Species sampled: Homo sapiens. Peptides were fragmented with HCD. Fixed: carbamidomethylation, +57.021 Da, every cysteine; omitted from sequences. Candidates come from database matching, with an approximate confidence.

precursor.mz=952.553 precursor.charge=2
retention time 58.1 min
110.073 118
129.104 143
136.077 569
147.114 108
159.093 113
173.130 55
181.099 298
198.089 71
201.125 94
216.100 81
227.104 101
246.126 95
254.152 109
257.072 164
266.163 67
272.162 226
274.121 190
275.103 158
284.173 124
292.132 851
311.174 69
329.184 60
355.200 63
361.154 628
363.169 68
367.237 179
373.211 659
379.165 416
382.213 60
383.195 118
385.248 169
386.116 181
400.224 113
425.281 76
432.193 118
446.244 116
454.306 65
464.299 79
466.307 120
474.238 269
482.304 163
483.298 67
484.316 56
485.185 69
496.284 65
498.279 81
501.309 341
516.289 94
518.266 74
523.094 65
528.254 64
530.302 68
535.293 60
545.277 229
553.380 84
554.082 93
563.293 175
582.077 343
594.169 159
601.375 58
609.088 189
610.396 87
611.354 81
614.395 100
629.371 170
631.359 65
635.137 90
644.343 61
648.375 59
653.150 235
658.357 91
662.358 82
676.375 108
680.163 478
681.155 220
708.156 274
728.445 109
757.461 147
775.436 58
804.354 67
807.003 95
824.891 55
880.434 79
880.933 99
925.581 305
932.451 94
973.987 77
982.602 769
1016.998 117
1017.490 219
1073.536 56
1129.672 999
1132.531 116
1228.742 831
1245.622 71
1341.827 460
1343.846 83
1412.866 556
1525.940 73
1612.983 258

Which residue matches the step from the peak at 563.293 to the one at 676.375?
The spacing of 113.082 matches leucine or isoleucine (L/I), whose residue mass is 113.084.

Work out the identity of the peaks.
y1 (147.114), y3 (373.211), y4 (501.309), y5 (614.395), y8 (925.581), y9 (982.602), y10 (1129.672), y11 (1228.742), y12 (1341.827), y13 (1412.866), y14 (1525.940), y15 (1612.983), y15(2+) (807.003), b2 (292.132), b3 (379.165), b5 (563.293), b6 (676.375), b7 (775.436), y1-18 (129.104), y3-18 (355.200), y4-18 (483.298), b2-18 (274.121), b2-17 (275.103), b3-18 (361.154), b4-18 (474.238), b5-18 (545.277), b6-18 (658.357), a5 (535.293), a6 (648.375), int SI-28 (173.130), int QS-18 (198.089), int SI (201.125), int QS (216.100), int PE (227.104), int SIA-18 (254.152), int SIA (272.162), int QSI-18 (311.174), int QSI (329.184), int SIAI (385.248), int QSIA (400.224), int PTLL (425.281), int PTLLK (553.380), imm(Y) (136.077)

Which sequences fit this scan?
YQSIAIVFGPTLLKPEK
Conf.: 99%

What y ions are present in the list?
y1, y3, y4, y5, y8, y9, y10, y11, y12, y13, y14 and y15.

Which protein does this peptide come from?
Rho GTPase-activating protein 12 (ARHGAP12, Q8IWW6), residues 801 to 817.

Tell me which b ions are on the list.
b2, b3, b5, b6 and b7.

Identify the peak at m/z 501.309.
m/z 501.309 corresponds to y4, i.e. the last 4 residues (KPEK), charge 1+.